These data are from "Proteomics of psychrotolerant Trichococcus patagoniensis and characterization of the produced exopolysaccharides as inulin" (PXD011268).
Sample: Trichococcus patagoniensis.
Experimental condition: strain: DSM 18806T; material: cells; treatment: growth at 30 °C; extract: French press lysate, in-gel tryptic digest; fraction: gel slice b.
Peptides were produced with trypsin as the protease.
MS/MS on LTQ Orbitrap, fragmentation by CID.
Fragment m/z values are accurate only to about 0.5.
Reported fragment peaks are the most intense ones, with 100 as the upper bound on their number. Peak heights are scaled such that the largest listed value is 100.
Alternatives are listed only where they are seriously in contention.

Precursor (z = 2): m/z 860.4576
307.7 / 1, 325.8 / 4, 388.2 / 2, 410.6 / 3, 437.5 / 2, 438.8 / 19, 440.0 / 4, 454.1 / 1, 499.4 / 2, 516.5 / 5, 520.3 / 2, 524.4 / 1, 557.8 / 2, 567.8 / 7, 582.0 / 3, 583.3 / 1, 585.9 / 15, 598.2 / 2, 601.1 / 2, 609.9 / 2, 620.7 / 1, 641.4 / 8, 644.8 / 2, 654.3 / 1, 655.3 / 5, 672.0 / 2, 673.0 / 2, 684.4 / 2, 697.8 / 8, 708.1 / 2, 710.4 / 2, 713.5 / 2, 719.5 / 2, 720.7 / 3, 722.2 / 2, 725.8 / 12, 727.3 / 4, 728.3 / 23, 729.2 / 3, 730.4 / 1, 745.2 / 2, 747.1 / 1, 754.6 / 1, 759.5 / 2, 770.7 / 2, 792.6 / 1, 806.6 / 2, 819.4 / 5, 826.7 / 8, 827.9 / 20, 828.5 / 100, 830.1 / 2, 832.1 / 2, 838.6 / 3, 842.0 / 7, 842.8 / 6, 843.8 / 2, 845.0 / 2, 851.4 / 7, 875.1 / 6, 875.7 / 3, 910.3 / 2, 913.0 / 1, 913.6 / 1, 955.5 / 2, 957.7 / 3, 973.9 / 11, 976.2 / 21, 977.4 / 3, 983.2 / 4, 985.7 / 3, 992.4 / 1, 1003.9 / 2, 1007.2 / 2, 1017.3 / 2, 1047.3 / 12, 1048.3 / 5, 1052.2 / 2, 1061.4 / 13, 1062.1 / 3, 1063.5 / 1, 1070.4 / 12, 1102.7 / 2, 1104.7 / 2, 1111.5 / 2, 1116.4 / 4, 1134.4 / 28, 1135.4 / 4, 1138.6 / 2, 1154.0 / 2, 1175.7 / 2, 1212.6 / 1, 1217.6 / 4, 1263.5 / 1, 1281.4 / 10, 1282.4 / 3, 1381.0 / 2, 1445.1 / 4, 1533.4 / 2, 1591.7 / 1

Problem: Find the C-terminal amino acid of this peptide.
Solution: That is lysine (K).

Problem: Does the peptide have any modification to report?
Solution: Yes - cyclisation to pyroglutamate on the N-terminus and oxidation on M9.

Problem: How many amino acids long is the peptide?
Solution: 15 residues in total.

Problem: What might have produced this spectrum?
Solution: (pyro)-QTLLFSATM(ox)PDQIKK
Confidence: 0.99
Alternatives: none in contention

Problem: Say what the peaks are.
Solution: 1134.4 -> y10; 728.3 -> y6; 976.2 -> y8; 438.8 -> b4; 585.9 -> b5; 1061.4 -> a10; 1047.3 -> y9; 1281.4 -> y11; 697.8 -> y12++; 875.1 -> y7; 1048.3 -> y9 13C; 1135.4 -> y10 13C; 1116.4 -> y10-H2O; 727.3 -> b7-NH3; 325.8 -> b3; 977.4 -> y8 13C; 1282.4 -> y11 13C; 729.2 -> y6 13C

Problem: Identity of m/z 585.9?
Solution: The ion b5 accounts for m/z 585.9: the first 5 residues (QTLLF), charge 1+.